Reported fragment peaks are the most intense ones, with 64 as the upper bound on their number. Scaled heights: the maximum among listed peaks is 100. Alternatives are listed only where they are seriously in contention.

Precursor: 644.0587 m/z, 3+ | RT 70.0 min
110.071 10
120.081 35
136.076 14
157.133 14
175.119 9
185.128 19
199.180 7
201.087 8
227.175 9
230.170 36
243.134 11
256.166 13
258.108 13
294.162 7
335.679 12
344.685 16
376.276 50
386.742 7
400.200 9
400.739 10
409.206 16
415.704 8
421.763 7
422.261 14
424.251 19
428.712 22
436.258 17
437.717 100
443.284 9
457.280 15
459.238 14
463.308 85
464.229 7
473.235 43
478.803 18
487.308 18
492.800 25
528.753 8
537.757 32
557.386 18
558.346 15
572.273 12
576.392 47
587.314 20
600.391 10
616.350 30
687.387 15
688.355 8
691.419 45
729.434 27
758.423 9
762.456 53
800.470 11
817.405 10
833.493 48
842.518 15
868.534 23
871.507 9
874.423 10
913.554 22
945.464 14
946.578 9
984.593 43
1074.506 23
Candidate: EK(tmt)EILAAIAADLSK(tmt)
How sure: probable, 95%
Modifications: a TMT 6/10/11-plex tag on K2 and a TMT 6/10/11-plex tag on K14
Precursor error: -0.5 ppm
Matched intensity: 50%
Measured neutral mass: 1929.154 Da
Identified fragments: 157.13 [internal LA-CO]; 185.13 [internal LA]; 199.18 [internal IL-CO]; 227.18 [internal IL]; 230.17 [intact tag]; 243.13 [internal EI]; 256.17 [internal LAA]; 258.11 [internal AAD]; 376.28 [y1]; 421.76 [b5++]; 457.28 [b6++]; 463.31 [y2]; 487.31 [b2]; 492.80 [b7++]; 576.39 [y3]; 600.39 [internal K(tmt)EI]; 616.35 [b3]; 691.42 [y4]; 729.43 [b4]; 762.46 [y5]; 833.49 [y6]; 842.52 [b5]; 913.55 [b6]; 946.58 [y7]; 984.59 [b7]

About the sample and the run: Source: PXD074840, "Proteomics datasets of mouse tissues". The biological source of the sample is Mus musculus. Recorded for this sample: strain: C57BL/6N; sex: male and female mixed in TMT set. The peptides result from digestion with trypsin. Acquired on Orbitrap Exploris 240 with HCD.